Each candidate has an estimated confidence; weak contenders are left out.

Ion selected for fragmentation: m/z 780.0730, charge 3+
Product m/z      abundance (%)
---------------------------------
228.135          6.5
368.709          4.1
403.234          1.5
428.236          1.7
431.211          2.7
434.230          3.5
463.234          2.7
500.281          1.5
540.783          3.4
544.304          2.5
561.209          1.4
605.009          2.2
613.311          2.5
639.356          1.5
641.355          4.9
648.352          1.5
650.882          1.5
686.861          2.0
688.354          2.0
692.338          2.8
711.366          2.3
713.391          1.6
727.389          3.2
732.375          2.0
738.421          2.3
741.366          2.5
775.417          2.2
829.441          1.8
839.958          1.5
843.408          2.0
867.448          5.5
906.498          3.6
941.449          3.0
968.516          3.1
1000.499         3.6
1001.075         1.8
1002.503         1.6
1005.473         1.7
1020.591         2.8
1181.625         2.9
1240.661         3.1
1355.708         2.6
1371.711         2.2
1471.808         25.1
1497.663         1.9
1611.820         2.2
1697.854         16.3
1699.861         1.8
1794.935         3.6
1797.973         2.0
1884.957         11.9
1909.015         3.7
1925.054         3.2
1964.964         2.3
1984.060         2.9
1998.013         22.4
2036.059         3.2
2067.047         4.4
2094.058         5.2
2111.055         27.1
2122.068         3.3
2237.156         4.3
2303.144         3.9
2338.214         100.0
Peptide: TSLEIWKDALTNVMPHVEVR
Conf.: strong
Modified residues: none
Calculated mass: 2337.2151 Da
Error: -7.7 ppm
Explained intensity: 50%
Bonds covered: 10 of 19
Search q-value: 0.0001
Identified fragments: 2338.21 (precursor), 1471.81 (b13), 867.45 (y7), 2237.16 (y19), 368.71 (y6++), 1794.94 (y15), 434.23 (y7++), 540.78 (y9++), 727.39 (b13-H2O++), 968.52 (b17++), 1240.66 (b11-H2O), 1181.63 (y10), 431.21 (b4), 463.23 (int PHVE), 1355.71 (b12-NH3), 544.30 (b5), 686.86 (b12++), 732.38 (y13-NH3++), 1699.86 (b15), 639.36 (y5), 403.23 (y3)

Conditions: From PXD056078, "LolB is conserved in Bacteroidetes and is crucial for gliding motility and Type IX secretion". The sample originates from Flavobacterium johnsoniae. Digestion protease: trypsin. The spectra were recorded on timsTOF Pro.